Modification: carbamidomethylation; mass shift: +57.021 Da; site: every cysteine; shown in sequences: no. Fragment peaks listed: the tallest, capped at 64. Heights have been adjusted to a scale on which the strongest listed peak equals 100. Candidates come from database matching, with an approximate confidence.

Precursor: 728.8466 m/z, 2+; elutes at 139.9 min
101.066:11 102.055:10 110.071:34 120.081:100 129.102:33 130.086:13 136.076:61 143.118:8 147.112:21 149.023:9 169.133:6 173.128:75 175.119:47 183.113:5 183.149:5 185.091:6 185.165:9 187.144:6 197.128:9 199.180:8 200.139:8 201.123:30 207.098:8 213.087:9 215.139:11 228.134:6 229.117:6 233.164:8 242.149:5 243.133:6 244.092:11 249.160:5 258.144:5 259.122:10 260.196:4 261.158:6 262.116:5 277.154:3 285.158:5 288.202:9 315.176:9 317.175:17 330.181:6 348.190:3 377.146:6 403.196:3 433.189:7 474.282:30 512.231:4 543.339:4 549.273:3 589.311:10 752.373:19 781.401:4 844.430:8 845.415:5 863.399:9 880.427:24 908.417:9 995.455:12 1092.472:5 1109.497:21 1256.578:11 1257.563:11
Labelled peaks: y1 (175.119) | y2 (288.202) | y3 (474.282) | y4 (589.311) | y5 (752.373) | y6 (880.427) | y7 (995.455) | y8 (1109.497) | y9 (1256.578) | b2 (201.123) | b3 (348.190) | y6-NH3 (863.399) | y8-NH3 (1092.472) | b2-H2O (183.113) | b3-H2O (330.181) | a2 (173.128) | internal IF-CO (233.164) | internal DQ (244.092) | internal IF (261.158) | internal FN (262.116) | internal FND (377.146) | immonium F (120.081) | immonium Y (136.076)
Rank 1: SIFNDQYDWIR - 99%
Mods: none | Elemental formula: C67H93N17O20 | Calculated monoisotopic mass: 1455.6783 Da | Mass error: +0.3 ppm | Bond coverage: 9 of 10 | Protein match: type I protein arginine methyltransferase (A0A5K4FBJ5) | Protein positions: 65-75 | Measured neutral mass: 1455.679 Da | Stretches of unproven order: S1-I2

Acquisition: Organism: Schistosoma mansoni. Recorded for this sample: material: male posterior third (back end); time: adult, 45 days after mouse infection; sex: male. Digestion of the proteins employed trypsin.